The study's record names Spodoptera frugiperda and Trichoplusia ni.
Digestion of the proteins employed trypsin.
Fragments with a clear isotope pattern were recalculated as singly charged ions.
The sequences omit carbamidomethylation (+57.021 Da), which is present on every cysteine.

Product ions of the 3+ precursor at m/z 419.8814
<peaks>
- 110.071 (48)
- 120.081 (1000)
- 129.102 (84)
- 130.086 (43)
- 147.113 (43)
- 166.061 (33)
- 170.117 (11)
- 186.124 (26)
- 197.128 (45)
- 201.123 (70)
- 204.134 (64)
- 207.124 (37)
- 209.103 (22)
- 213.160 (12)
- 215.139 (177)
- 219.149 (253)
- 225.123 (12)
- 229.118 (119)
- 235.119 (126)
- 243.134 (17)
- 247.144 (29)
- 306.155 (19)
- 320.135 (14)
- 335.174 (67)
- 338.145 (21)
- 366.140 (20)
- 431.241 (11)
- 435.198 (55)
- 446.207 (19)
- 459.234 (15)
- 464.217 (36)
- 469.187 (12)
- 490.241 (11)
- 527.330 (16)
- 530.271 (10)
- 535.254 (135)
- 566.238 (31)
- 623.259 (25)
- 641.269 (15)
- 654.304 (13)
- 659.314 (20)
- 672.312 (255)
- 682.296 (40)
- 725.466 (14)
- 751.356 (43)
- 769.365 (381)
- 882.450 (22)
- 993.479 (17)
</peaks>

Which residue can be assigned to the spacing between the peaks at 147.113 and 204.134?
Observed difference: 57.021. Matching residue: glycine (G). Residue mass: 57.021.

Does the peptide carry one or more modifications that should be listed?
Negative.

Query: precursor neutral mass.
The m/z less the proton mass (1.00728), all multiplied by 3, is 1256.622 Da.

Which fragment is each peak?
110.071 (imm(H)); 120.081 (imm(F)); 129.102 (y1-H2O); 130.086 (y1-NH3); 147.113 (y1); 186.124 (y2-H2O); 201.123 (int(VE-CO)); 204.134 (y2); 207.124 (int(PH-CO)); 209.103 (int(HA)); 215.139 (int(EL-CO)); 219.149 (a2); 225.123 (int(EL-H2O)); 229.118 (int(VE)); 235.119 (int(PH)); 243.134 (int(EL)); 247.144 (b2); 306.155 (int(PHA)); 320.135 (int(HAE-H2O)); 335.174 (y3); 338.145 (int(HAE)); 435.198 (int(PHAE)); 446.207 (y4-H2O); 464.217 (y4); 469.187 (int(HAEM)); 535.254 (y5); 566.238 (int(PHAEM)); 623.259 (int(PHAEMG)); 654.304 (y6-H2O); 672.312 (y6); 751.356 (y7-H2O); 769.365 (y7); 882.450 (y8); 993.479 (y9-H2O)

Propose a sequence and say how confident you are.
FVELPHAEMGK
Chance of being right: 99%

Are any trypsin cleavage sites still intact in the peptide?
The peptide contains none.

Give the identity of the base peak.
The annotation at m/z 120.081 is imm(F), which stands for the immonium ion of phenylalanine.

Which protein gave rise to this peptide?
Bifunctional glutamate/proline--tRNA ligase (LOC118275379, A0A9R0DQN4, Spodoptera frugiperda), residues 192 to 202 (shared; other genes: 1).